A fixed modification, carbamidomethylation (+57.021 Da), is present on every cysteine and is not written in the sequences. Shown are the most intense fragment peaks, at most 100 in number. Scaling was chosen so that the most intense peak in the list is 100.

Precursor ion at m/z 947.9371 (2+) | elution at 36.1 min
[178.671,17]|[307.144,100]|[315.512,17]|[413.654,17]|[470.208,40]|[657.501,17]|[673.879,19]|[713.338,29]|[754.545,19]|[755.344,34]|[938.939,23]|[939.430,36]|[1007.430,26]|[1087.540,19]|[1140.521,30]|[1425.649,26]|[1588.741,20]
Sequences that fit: {"KLDSTNAASHDGEVYCK": 0.90}
Chemical formula: C78H123N23O30S
Error: +3.7 ppm
Share of listed intensity explained: 74%
Backbone bonds with an ion: 4 of 16
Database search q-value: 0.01
Order not fixed by the main ion series: K1-S9, H10-D11, G12-V14, C16-K17
Marked peaks:
- 307.144: y2
- 470.208: y3
- 713.338: b14++
- 755.344: y6
- 938.939: prec-H2O++
- 939.430: prec-NH3++
- 1007.430: y8
- 1140.521: b11
- 1425.649: b14
- 1588.741: b15

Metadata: The material is from Nematostella vectensis. The sample: material: whole polyps (3 females pooled); strain: North Carolina population; treatment: control (20 °C, normal conditions). The enzyme used for digestion was trypsin. Instrument: Q Exactive, HCD.